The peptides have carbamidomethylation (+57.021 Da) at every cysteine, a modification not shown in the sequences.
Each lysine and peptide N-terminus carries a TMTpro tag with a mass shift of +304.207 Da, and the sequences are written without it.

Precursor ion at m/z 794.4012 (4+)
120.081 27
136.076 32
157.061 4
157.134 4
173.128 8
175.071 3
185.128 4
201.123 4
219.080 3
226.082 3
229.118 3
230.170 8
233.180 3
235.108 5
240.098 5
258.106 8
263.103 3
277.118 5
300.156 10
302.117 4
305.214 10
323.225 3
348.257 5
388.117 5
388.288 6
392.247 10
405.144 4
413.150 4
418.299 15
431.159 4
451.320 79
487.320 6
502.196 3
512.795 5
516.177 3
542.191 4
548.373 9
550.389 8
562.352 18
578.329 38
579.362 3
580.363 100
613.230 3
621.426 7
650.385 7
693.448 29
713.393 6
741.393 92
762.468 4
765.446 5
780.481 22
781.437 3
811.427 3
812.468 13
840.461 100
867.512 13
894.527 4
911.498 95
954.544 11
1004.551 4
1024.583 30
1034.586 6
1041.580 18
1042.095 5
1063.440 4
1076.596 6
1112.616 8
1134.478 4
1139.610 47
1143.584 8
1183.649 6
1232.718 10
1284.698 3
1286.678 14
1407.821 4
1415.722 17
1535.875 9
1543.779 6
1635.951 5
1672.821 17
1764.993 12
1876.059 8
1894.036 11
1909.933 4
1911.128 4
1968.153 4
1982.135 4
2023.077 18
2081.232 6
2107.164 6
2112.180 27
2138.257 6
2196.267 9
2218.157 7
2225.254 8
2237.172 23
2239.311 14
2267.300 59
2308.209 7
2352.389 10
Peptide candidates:
#1 LCYVALDFEQEM[Oxidation]ATAASSSSLEK, 99%
PTMs: oxidation on M12; Theoretical neutral mass: 3173.5758 Da; Precursor mass error: -0.0 ppm; Precursor neutral mass: 3173.576 Da
Fragment ions: immonium F at 120.081; immonium Y at 136.076; int(SS-H2O) at 157.061; int(AL-CO) at 157.134; int(SL-CO) at 173.128; int(SS) at 175.071; int(AL) at 185.128; int(SL) at 201.123; int(M[Oxidation]A) at 219.080; int(LD) at 229.118; int(DF-CO) at 235.108; int(EQ-H2O) at 240.098; int(EQ) at 258.106; int(DF) at 263.103; int(FE) at 277.118; int(ALD) at 300.156; cleaved tag at 305.214; int(QEM[Oxidation]) at 405.144; b1 at 418.299; y1 at 451.320; y2-H2O at 562.352; b2 at 578.329; y2 at 580.363; y3 at 693.448; a3 at 713.393; b3 at 741.393; y4-H2O at 762.468; y4 at 780.481; a4 at 812.468; b4 at 840.461; y5 at 867.512; b5 at 911.498; y6 at 954.544; b6 at 1024.583; y7 at 1041.580; y8 at 1112.616; b7 at 1139.610; y9 at 1183.649; y10 at 1284.698; b8 at 1286.678; b9 at 1415.722; b10 at 1543.779; b11 at 1672.821

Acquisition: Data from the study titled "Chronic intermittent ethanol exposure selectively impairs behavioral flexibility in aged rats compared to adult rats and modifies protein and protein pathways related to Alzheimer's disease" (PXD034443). Taxon: Rattus norvegicus. The sample: material: hippocampus; time: young adult (8 weeks old at start); tmt mix: ethanol gavage and water gavage rats; fraction: 4. Proteins were digested with trypsin. MS instrument: Q Exactive HF.